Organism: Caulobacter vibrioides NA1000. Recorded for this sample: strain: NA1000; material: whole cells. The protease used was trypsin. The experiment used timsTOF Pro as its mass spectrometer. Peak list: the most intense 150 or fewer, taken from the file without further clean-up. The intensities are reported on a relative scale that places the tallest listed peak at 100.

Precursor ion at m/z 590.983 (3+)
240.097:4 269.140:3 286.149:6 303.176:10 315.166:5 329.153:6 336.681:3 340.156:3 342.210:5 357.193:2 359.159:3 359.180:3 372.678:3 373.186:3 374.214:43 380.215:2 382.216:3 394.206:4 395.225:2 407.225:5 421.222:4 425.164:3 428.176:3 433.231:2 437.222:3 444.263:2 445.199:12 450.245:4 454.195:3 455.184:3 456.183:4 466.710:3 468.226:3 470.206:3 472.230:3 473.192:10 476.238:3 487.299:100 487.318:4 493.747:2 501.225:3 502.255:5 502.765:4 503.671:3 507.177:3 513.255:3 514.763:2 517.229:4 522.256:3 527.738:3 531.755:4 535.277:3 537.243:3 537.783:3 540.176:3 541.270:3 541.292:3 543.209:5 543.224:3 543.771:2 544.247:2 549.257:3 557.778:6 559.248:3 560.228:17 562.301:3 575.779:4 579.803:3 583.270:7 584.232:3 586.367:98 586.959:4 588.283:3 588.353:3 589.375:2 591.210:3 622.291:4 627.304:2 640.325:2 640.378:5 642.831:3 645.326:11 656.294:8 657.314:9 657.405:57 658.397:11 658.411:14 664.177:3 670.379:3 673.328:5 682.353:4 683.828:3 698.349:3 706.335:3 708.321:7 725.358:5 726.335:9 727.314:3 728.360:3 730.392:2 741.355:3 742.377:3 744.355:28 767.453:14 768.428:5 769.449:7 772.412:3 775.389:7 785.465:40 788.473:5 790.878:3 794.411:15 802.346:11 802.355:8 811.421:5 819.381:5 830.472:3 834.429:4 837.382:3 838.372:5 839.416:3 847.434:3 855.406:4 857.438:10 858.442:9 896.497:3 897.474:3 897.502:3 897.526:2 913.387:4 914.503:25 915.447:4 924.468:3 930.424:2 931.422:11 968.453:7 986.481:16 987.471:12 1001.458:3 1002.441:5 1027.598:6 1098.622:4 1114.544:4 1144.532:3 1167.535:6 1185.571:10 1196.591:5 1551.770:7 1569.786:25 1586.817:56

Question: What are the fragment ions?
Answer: 286.149 (y2-NH3) | 303.176 (y2) | 315.166 (int. NSL) | 357.193 (y3-NH3) | 359.159 (int. DDK) | 372.678 (b7(2+)) | 374.214 (y3) | 487.299 (y4) | 493.747 (b9(2+)) | 549.257 (b10-NH3(2+)) | 557.778 (b10(2+)) | 586.367 (y5) | 640.378 (y6-NH3) | 642.831 (b12(2+)) | 657.314 (b6) | 657.405 (y6) | 658.411 (y6 iso1) | 670.379 (y12-NH3(2+)) | 726.335 (b7-H2O) | 727.314 (b7-NH3) | 744.355 (b7) | 768.428 (y7-NH3) | 785.465 (y7) | 839.416 (b8-H2O) | 857.438 (b8) | 858.442 (b8 iso1) | 896.497 (y8-H2O) | 897.474 (y8-NH3) | 897.502 (y8-H2O iso1) | 914.503 (y8) | 968.453 (b9-H2O) | 986.481 (b9) | 1027.598 (y9) | 1114.544 (b10) | 1185.571 (b11) | 1569.786 (y14-NH3) | 1586.817 (y14)

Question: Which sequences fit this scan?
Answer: AIDDKNSLEQAVIAQR - firm

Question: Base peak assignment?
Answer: The peak at m/z 487.299 belongs to y4, i.e. the last 4 residues (IAQR), charge 1+.

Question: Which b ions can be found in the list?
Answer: b6, b7, b8, b9, b10, b11 and b12.